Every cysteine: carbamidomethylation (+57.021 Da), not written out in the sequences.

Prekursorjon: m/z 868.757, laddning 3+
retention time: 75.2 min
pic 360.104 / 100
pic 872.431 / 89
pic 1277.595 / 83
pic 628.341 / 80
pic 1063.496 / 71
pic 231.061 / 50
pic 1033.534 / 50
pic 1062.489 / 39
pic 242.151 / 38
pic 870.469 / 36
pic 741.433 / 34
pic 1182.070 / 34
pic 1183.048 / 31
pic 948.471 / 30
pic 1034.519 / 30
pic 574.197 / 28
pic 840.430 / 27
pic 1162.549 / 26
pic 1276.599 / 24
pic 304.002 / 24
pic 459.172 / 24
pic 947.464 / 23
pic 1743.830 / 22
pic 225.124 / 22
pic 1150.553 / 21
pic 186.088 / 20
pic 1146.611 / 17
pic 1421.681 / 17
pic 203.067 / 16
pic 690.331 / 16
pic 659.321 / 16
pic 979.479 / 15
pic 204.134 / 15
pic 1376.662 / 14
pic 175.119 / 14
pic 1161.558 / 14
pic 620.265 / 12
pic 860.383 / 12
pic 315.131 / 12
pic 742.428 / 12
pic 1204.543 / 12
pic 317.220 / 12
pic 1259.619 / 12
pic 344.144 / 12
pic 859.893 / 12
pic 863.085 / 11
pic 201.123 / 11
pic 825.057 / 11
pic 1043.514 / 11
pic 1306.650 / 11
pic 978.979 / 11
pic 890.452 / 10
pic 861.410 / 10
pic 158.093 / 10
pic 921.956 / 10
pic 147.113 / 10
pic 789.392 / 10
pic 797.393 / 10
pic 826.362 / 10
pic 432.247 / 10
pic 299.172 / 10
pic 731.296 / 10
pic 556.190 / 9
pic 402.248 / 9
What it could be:
- IQGGYENVPTIDIHM(+15.99)NQINFER, probable
PTMs: oxidation on M15 | Theoretical neutral mass: 2603.2438 Da | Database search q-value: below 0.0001 | From protein: Procollagen-lysine,2-oxoglutarate 5-dioxygenase 1 (PLOD1, O77588) | Protein positions: 588-609 | Taxon: Bos taurus
Peak assignments: 175.119 [y1], 1204.543 [y9], 659.321 [y10++], 1743.830 [y14], 872.431 [y14++], 921.956 [y15++], 978.979 [y16++], 1043.514 [y17++], 1182.070 [y20++], 242.151 [b2], 299.172 [b3], 861.410 [b8], 158.093 [y1-NH3], 789.392 [y6-NH3], 840.430 [y14-CH4SO++], 1034.519 [y17-H2O++], 225.124 [b2-NH3], 863.085 [precursor-NH3+++], 979.479 [y16++ isotope]

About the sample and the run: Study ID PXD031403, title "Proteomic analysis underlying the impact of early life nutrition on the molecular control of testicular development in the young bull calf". The sample derives from Bos taurus. Recorded for this sample: material: testes parenchyma. Protein cleavage by trypsin. Instrument: Q Exactive, HCD.